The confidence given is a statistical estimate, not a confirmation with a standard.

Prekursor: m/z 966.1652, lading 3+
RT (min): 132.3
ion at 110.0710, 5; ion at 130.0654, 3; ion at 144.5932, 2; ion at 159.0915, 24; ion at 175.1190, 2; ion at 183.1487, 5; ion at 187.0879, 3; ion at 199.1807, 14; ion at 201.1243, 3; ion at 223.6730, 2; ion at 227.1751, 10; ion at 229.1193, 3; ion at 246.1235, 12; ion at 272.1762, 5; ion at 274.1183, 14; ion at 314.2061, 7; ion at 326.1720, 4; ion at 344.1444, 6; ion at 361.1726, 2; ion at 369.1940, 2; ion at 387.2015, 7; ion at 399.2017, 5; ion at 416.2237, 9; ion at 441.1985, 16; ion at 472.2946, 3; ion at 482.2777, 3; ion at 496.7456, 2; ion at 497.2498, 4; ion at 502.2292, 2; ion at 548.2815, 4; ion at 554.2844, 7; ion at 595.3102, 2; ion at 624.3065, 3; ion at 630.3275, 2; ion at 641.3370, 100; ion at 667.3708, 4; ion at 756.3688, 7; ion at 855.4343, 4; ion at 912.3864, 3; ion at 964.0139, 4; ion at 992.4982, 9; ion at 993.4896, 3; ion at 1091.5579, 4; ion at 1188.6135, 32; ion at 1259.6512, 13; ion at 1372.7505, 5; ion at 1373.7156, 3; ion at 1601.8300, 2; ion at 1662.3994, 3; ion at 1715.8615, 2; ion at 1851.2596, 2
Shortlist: {"LLSWLDDQPIDDLLAPVHVDPQPGSR": 0.99}
Monoisotopic mass: 2895.4767 Da
Mass error: -1.0 ppm
Intensity explained: 87%
Backbone bonds with an ion: 13 of 25
Source protein: Creatininase family protein (JK351_00635, A0A8T5BV69)
Protein positions: 238-263
Taxon: Haloferax volcanii
Explained peaks:
ion	m/z
y6	641.3370
y11	1188.6135
imm(W)	159.0915
int PIDD	441.1985
int SW	274.1183
a2	199.1807
y12	1259.6512
int SW-CO	246.1235
b2	227.1751
y9	992.4982
y4	416.2237
int PIDDL	554.2844
y7	756.3688
b3	314.2061
int LSW	387.2015
int LDD	344.1444
y13	1372.7505
y4-NH3	399.2017
imm(H)	110.0710
int PID	326.1720
y8	855.4343
int PVHVD	548.2815
y10	1091.5579
int PIDDLL	667.3708
int LS	201.1243
b4-H2O	482.2777
int LD	229.1193
y6-NH3	624.3065
int LSW-H2O	369.1940
y16	1715.8615
y9++	496.7456
y12++	630.3275
y1	175.1190
int SWLD	502.2292

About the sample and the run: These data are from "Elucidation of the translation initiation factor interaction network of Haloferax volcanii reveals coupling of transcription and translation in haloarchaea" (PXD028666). Material from Haloferax volcanii was analysed. Sample conditions: material: cytoplasmic extract, nickel affinity eluate; extract: His6-tag co-affinity isolation, tryptic digest. Protease: trypsin. The instrument in this experiment was LTQ Orbitrap Velos; ions were fragmented by HCD.